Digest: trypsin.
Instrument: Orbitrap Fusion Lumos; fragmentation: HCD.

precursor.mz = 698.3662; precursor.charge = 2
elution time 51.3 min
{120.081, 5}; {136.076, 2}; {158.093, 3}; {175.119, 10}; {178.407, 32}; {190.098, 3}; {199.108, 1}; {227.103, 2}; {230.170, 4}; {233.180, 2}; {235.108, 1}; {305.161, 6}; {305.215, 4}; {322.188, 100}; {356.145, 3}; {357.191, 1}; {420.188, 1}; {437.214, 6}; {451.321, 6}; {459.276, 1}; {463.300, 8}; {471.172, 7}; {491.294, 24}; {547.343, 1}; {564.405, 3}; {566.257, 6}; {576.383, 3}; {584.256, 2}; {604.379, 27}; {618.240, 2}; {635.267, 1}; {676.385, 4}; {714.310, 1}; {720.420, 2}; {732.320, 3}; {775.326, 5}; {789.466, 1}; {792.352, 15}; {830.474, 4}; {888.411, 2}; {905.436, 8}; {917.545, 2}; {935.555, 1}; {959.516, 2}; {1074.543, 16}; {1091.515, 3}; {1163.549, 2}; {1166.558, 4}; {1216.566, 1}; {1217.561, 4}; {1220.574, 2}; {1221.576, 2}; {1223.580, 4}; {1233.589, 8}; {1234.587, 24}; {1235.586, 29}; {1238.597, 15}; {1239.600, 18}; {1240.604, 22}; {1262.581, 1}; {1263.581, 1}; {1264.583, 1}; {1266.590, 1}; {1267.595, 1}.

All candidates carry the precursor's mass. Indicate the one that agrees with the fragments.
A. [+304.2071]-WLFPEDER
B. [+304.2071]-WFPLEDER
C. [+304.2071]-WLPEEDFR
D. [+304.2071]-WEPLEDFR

(C)
Per candidate, the matched b and y ions number 5 for A, 3 for B, 11 for C and 9 for D.

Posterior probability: 0.99
Matched peaks: 120.081 = immonium F, 158.093 = y1-NH3, 175.119 = y1, 199.108 = PE-CO internal, 227.103 = PE internal, 305.161 = y2-NH3, 305.215 = intact tag, 322.188 = y2, 356.145 = PEE internal, 420.188 = y3-NH3, 437.214 = y3, 463.300 = a1, 471.172 = PEED internal, 491.294 = b1, 566.257 = y4, 576.383 = a2, 604.379 = b2, 618.240 = PEEDF internal, 775.326 = y6-NH3, 792.352 = y6, 830.474 = b4, 888.411 = y7-NH3, 905.436 = y7, 959.516 = b5, 1074.543 = b6